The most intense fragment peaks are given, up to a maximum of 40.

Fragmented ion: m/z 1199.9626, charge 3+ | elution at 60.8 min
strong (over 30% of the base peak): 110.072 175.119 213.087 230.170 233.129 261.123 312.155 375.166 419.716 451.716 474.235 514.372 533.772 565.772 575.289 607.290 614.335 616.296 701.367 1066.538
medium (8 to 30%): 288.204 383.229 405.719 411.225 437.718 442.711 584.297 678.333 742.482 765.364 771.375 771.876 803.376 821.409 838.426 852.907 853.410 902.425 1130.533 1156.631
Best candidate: [TMT6plex]-ATM[Oxidation]ESHLDTPYNVPDVVITIANNDIDLIIR
Probability correct: 90%
Mods: a TMT 6/10/11-plex tag on the N-terminus and oxidation on M3
Elemental formula: C155[13C]4H258N39[15N]O52S
Mass error: +1.7 ppm
Protein's organism: Mus musculus
Order not fixed by the main ion series: A1-E4, L7-D8, P10-N12, P14-I20, A21-D24, I25-D26
Assignments:
175.119 → y1
288.204 → y2
514.372 → y4
742.482 → y6
1156.631 → y10
678.333 → b4
765.364 → b5
902.425 → b6
451.716 → b6++
1130.533 → b8
565.772 → b8++
616.296 → b9++
803.376 → b12++
852.907 → b13++
614.335 → b4-CH4SO
701.367 → b5-CH4SO
838.426 → b6-CH4SO
442.711 → b6-H2O++
1066.538 → b8-CH4SO
607.290 → b9-H2O++
213.087 → internal PD
233.129 → internal PY-CO
261.123 → internal PY
312.155 → internal VPD
375.166 → internal PYN
411.225 → internal VPDV
474.235 → internal PYNV
110.072 → H immonium
230.170 → tag ion
853.410 → b13++ isotope

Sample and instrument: Sample source (organism): Mus musculus. The sample: strain: C57BL/6 background; material: tibialis anterior muscle; health: mixed: healthy and Duchenne muscular dystrophy models; time: 80 weeks of age; multiplexed genotypes: wild type, mdx, mdx52 (3 mice each); fraction: IEF fraction 17. Cleaved with trypsin. Which instrument and fragmentation? Q Exactive and HCD.